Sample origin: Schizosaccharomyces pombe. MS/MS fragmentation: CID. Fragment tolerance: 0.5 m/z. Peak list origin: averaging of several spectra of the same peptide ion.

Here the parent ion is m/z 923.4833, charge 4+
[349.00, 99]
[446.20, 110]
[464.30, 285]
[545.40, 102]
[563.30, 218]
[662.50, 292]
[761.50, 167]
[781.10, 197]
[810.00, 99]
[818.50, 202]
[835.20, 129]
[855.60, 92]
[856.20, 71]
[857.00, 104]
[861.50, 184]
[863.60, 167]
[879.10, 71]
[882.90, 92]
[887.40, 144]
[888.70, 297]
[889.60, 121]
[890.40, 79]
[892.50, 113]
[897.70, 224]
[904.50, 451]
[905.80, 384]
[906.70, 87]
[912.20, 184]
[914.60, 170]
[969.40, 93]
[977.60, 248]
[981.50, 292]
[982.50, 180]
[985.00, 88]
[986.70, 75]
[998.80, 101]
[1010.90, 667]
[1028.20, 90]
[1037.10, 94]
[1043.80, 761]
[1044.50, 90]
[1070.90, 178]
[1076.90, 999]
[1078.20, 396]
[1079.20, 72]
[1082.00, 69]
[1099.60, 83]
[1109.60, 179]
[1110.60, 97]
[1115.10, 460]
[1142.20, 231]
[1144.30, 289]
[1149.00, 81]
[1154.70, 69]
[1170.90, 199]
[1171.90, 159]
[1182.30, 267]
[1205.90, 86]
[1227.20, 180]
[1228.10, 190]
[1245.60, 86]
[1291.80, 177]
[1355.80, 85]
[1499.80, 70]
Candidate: ISLKPGPLYVNVDSGKPTSTVEGLEQGYVVVDSDK 99%
Modifications: none; Molecular formula: C164H264N40O56; Calculated mass: 3689.9040 Da; Intensity explained: 59%; Bond coverage: 15 of 34; Species: Schizosaccharomyces pombe; Stretches of unproven order: I1-P7, L8-V12, D13-K16, P17-T20, V21-E22, G27-Y28, D34-K35
Peak assignments: {"349.00": "y3", "446.20": "y4-H2O", "464.30": "y4", "563.30": "y5", "662.50": "y6", "761.50": "y7", "781.10": "b23^3", "835.20": "b16^2", "904.50": "b26^3", "977.60": "b19^2 or b28^3", "981.50": "y9", "982.50": "y9 M+1", "1010.90": "b29^3", "1028.20": "b20^2", "1043.80": "b30^3", "1076.90": "b31^3", "1109.60": "y10", "1110.60": "y10 M+1", "1115.10": "b32^3", "1142.20": "b22^2", "1144.30": "b33^3", "1154.70": "a11", "1170.90": "b23^2", "1205.90": "y23^2", "1227.20": "b24^2", "1291.80": "b25^2", "1355.80": "b26^2", "1499.80": "y28^2"}